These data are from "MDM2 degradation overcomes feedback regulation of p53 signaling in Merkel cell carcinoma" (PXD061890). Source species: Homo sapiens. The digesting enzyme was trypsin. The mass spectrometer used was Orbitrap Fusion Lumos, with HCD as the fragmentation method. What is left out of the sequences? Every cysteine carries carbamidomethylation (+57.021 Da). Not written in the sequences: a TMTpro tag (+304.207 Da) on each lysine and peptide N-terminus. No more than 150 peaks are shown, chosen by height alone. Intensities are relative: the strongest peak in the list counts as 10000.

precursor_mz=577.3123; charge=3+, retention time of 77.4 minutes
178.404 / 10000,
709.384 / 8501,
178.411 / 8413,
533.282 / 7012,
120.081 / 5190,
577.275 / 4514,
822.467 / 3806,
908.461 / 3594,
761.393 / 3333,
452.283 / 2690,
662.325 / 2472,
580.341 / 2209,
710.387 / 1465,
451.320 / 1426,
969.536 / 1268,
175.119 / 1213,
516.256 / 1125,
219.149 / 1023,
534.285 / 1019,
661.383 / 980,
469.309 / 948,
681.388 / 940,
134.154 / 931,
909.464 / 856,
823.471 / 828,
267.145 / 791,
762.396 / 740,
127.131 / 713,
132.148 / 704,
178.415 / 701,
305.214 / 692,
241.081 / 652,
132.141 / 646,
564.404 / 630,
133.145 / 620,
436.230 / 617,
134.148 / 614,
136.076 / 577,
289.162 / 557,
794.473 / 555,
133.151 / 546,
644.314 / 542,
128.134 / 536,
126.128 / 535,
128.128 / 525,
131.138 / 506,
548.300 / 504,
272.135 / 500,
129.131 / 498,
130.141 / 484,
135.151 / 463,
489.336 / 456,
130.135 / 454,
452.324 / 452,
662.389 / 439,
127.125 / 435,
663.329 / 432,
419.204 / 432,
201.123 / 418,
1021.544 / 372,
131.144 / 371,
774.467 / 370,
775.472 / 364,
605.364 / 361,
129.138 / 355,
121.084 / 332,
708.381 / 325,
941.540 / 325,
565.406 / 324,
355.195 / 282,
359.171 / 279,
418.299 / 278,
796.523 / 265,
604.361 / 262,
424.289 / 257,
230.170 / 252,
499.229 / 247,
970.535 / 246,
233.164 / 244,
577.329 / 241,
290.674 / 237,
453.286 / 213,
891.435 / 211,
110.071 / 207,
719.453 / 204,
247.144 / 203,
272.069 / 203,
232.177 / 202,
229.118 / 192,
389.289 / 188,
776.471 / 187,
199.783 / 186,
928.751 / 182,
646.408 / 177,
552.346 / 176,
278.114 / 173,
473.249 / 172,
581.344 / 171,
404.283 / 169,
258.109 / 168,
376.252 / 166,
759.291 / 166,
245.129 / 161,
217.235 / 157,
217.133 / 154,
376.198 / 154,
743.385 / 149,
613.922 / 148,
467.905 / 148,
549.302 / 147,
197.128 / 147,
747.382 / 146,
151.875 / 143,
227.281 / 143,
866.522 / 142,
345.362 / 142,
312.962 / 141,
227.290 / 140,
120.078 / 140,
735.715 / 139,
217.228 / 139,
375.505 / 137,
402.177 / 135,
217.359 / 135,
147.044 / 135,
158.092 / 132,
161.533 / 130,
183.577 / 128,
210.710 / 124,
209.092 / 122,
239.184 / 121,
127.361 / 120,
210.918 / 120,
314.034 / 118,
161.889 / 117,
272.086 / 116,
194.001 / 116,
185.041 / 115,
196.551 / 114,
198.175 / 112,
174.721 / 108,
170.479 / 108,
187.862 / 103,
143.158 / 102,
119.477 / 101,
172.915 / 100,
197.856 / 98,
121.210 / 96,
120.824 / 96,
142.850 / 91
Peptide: FQELFVEPFNR
Estimated probability: 0.99
Also possible: none close
Mods: only the fixed ones | Molecular formula: C76[13C]7H121N17[15N]2O21 | Matched intensity: 62% | Cleavages seen: 10 of 10 | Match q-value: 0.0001 | From protein: Neurobeachin-like protein 1 (NBEAL1, Q6ZS30) | Protein's organism: Homo sapiens | Neutral mass: 1728.915 Da | Order not shown by the fragments: none
Ions assigned: 120.081 imm. F | 121.084 imm. F 13C | 126.128 reporter | 127.125 reporter | 127.131 reporter | 128.128 reporter | 128.134 reporter | 129.131 reporter | 129.138 reporter | 130.135 reporter | 130.141 reporter | 131.138 reporter | 131.144 reporter | 132.141 reporter | 132.148 reporter | 133.145 reporter | 133.151 reporter | 134.148 reporter | 134.154 reporter | 135.151 reporter | 158.092 y1-NH3 | 175.119 y1 | 201.123 internal VE-CO | 217.133 internal PF-CO | 219.149 internal FV-CO | 229.118 internal VE | 245.129 internal PF | 247.144 internal FV | 258.109 internal QE | 267.145 y4²⁺ | 272.135 y2-NH3 | 289.162 y2 | 305.214 cleaved tag | 359.171 internal PFN | 419.204 y3-NH3 | 424.289 a1 | 436.230 y3 | 452.283 b1 | 453.286 b1 13C | 516.256 y4-NH3 | 533.282 y4 | 534.285 y4 13C | 552.346 a2 | 580.341 b2 | 581.344 b2 13C | 644.314 y5-H2O | 662.325 y5 | 663.329 y5 13C | 681.388 a3 | 709.384 b3 | 710.387 b3 13C | 743.385 y6-H2O | 761.393 y6 | 762.396 y6 13C | 794.473 a4 | 822.467 b4 | 823.471 b4 13C | 891.435 y7-NH3 | 908.461 y7 | 909.464 y7 13C | 941.540 a5 | 969.536 b5 | 970.535 b5 13C | 1021.544 y8